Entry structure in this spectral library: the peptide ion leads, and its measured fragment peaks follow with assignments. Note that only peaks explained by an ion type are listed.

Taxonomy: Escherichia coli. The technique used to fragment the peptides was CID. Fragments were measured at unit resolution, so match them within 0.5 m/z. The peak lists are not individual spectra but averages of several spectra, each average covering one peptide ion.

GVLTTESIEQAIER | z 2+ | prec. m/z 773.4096
417.30	36	y3
418.30	7	y3 13C
472.20	6	b5
488.30	30	y4
489.40	9	y4 13C
583.30	11	b6-18
616.10	53	y5
688.50	7	b7
695.50	17	y12^2
727.40	8	y6-18
745.40	100	y6
746.50	42	y6 13C
783.40	8	b8-18
801.20	10	b8
858.50	28	y7
859.40	10	y7 13C
928.40	9	y8-17
930.50	11	b9
945.50	59	y8
946.50	30	y8 13C
1040.60	6	b10-18
1056.50	7	y9-18
1057.50	11	y9-17
1074.40	38	y9
1075.50	14	y9 13C
1111.60	7	b11-18
1175.50	24	y10
1176.60	14	y10 13C
1224.50	9	b12-18
1242.60	23	b12
1243.60	19	b12 13C
1276.50	21	y11
1277.50	10	y11 13C
1371.60	12	b13
1372.60	12	y12-17
Estimated confidence: near certain, 99%

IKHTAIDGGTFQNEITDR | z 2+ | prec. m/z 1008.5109
504.30	3	y4
664.70	9	b6
761.50	18	b7-18
779.60	31	b7
780.50	5	b7 13C
879.20	69	y16-18^2
888.10	100	y16^2
952.40	10	y17^2
976.50	5	b10-18
1124.60	8	b11-17
1237.50	81	y11
1238.60	49	y11 13C
1352.50	21	y12
1512.60	3	b14
1637.70	8	y15
1824.00	14	b17-18
1841.90	11	b17
1843.00	13	b17 13C
Estimated confidence: near certain, 99%

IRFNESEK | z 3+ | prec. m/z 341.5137
120.10	13	F immonium
147.20	8	y1
253.20	41	b2-17
266.10	19	b4^2
270.20	51	b2
276.20	17	y2
363.30	100	y3
364.30	15	y3 13C
377.30	67	y6^2
455.30	69	y7^2
492.20	25	y4
493.30	5	y4 13C
531.20	19	b4
532.30	7	b4 13C
Estimated confidence: near certain, 99%

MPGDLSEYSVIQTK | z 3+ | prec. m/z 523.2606
248.20	3	y2
376.30	8	y3
377.20	2	y3 13C
419.90	18	y7^2
471.30	5	y4-18
475.30	14	y8-18^2
481.80	24	b9-18^2
489.30	100	y4
491.20	8	b9^2
531.40	21	b10-18^2
588.40	44	y5
589.40	9	y5 13C
596.80	16	b11^2
601.20	3	b6
675.40	40	y6
676.30	8	y6 13C
710.10	27	y13-18^2
711.50	10	b13^2
730.30	45	b7
731.30	10	b7 13C
838.50	5	y7
893.30	16	b8
894.40	6	b8 13C
962.40	27	b9-18
963.50	12	b9-18 13C
980.40	11	b9
981.40	5	b9 13C
1079.40	7	b10
1080.60	3	b10 13C
Estimated confidence: near certain, 99%